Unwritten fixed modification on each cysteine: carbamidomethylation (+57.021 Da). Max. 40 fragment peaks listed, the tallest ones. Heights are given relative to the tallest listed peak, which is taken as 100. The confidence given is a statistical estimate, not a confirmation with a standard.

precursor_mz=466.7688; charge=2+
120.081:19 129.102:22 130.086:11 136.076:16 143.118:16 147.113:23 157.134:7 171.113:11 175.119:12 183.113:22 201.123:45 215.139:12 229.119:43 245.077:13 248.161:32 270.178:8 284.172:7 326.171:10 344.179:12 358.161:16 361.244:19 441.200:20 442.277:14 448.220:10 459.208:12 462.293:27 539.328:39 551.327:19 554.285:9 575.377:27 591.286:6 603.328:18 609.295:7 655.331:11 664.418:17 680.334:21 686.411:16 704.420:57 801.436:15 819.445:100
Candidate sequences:
1. IDETLTIK (confidence 99%)
Mass error: +0.5 ppm
Explained intensity: 60%
Protein: FYVE, RhoGEF and PH domain-containing protein 6 (FGD6, Q6ZV73)
Location: 147-154
Organism: Homo sapiens
Residues whose order the peaks leave open: T6-I7
Interpreted peaks:
120.081 19 none
129.102 22 y1-H2O
130.086 11 y1-NH3
136.076 16 none
143.118 16 none
147.113 23 y1
157.134 7 none
171.113 11 none
175.119 12 none
183.113 22 none
201.123 45 a2
215.139 12 internal TL
229.119 43 b2
245.077 13 internal DE
248.161 32 none
270.178 8 none
284.172 7 none
326.171 10 internal ETL-H2O
344.179 12 internal ETL
358.161 16 b3
361.244 19 y3
441.200 20 b4-H2O
442.277 14 none
448.220 10 none
459.208 12 b4
462.293 27 none
539.328 39 none
551.327 19 none
554.285 9 b5-H2O
575.377 27 y5
591.286 6 none
603.328 18 none
609.295 7 none
655.331 11 b6-H2O
664.418 17 none
680.334 21 none
686.411 16 y6-H2O
704.420 57 y6
801.436 15 y7-H2O
819.445 100 y7

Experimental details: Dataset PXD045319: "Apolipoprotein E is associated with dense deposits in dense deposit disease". The sample was sourced from Homo sapiens. Recorded for this sample: material: laser-microdissected glomeruli (FFPE kidney biopsy). Digestion: trypsin.